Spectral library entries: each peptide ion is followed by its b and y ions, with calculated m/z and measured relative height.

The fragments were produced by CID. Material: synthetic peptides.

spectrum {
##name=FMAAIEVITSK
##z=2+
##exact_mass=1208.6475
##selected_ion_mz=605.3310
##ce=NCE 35
[234.145,2] "y2"
[274.176,2] "y5²⁺"
[279.116,22] "b2"
[335.193,14] "y3"
[350.153,15] "b3"
[421.190,14] "b4"
[448.277,12] "y4"
[466.277,2] "y9²⁺"
[531.797,3] "y10²⁺"
[534.274,17] "b5"
[547.345,10] "y5"
[663.317,5] "b6"
[676.388,44] "y6"
[762.385,10] "b7"
[789.472,40] "y7"
[860.509,29] "y8"
[875.470,14] "b8"
[931.546,100] "y9"
[976.517,3] "b9"
[1062.586,3] "y10"
[1063.549,1] "b10"
}

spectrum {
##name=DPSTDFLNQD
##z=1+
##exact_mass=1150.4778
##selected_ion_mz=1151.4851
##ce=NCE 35
[376.146,8] "y3"
[401.167,17] "b4"
[489.230,4] "y4"
[516.194,8] "b5"
[636.299,12] "y5"
[663.262,46] "b6"
[751.326,4] "y6"
[776.346,100] "b7"
[852.373,12] "y7"
[890.389,42] "b8"
[939.405,12] "y8"
[1018.448,46] "b9"
[1036.458,8] "y9"
}

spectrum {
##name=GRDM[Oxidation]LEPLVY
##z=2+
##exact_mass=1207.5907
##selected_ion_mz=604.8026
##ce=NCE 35
[182.081,1] "y1"
[281.150,3] "y2"
[464.731,4] "b8²⁺"
[491.286,13] "y4"
[514.266,100] "b9²⁺"
[718.319,14] "b6"
[928.456,6] "b8"
[1027.524,6] "b9"
}